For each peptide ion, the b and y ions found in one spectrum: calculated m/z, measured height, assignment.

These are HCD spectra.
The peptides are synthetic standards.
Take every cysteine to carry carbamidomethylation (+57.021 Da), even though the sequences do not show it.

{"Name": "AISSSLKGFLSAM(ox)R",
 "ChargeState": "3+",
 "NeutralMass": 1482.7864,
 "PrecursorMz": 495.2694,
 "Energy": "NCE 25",
 "ions": [[185.128, 11, "b2"], [272.160, 1, "b3"], [463.250, 2, "y8++"], [480.223, 6, "y4"], [519.792, 2, "y9++"], [563.308, 3, "y10++"], [593.308, 2, "y5"], [606.824, 8, "y11++"], [650.340, 100, "y12++"], [706.882, 1, "y13++"], [797.397, 5, "y7"], [891.493, 2, "b9"]]}

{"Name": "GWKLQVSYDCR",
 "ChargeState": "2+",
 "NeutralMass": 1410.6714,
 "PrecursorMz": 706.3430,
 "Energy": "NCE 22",
 "ions": [[175.119, 5, "y1"], [244.108, 14, "b2"], [335.150, 89, "y2"], [372.203, 18, "b3"], [450.177, 11, "y3"], [485.287, 48, "b4"], [584.793, 72, "y9++"], [613.240, 13, "y4"], [613.346, 30, "b5"], [700.272, 82, "y5"], [712.414, 43, "b6"], [799.340, 54, "y6"], [927.399, 84, "y7"], [962.509, 5, "b8"], [1040.483, 100, "y8"], [1077.536, 55, "b9"], [1168.578, 4, "y9"]]}

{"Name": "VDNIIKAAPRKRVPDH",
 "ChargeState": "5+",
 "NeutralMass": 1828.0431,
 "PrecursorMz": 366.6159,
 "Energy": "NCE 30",
 "ions": [[156.077, 30, "y1"], [215.103, 4, "b2"], [329.146, 8, "b3"], [359.209, 3, "y9+++"], [368.156, 5, "y3"], [382.888, 22, "y10+++"], [425.586, 20, "y11+++"], [463.281, 23, "y12+++"], [500.976, 12, "y13+++"], [502.791, 8, "y8++"], [538.310, 16, "y9++"], [573.828, 100, "y10++"], [637.876, 84, "y11++"], [694.418, 23, "y12++"]]}